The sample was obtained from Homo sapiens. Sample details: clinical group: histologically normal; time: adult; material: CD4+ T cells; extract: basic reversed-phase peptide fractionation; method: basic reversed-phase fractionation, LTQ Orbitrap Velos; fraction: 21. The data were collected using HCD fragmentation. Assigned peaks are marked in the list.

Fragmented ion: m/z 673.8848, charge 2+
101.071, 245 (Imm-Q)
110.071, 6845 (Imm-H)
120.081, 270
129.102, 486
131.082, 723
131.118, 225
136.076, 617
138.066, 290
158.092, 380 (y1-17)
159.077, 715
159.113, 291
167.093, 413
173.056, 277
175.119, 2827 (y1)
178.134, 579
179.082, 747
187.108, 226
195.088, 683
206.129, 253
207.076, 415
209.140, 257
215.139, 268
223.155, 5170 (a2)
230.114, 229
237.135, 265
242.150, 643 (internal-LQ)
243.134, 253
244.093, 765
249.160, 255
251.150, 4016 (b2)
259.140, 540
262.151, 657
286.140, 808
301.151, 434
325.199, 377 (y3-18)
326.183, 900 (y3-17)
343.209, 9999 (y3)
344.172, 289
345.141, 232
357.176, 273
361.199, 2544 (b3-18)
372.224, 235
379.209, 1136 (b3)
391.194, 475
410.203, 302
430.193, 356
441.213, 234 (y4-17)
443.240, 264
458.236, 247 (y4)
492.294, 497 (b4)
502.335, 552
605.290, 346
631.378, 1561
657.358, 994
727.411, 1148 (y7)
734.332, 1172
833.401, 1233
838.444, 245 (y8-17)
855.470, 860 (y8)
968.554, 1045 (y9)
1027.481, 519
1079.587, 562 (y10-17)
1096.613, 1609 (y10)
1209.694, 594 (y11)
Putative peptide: HLQLQGLVDPAR 99%
Modifications: none; Formula: C59H99N19O17; Error: +6.2 ppm; Backbone bonds with an ion: 8 of 11; Protein: Valine--tRNA ligase (VARS1, P26640); Protein positions: 1188-1199; Observed mass: 1345.755 Da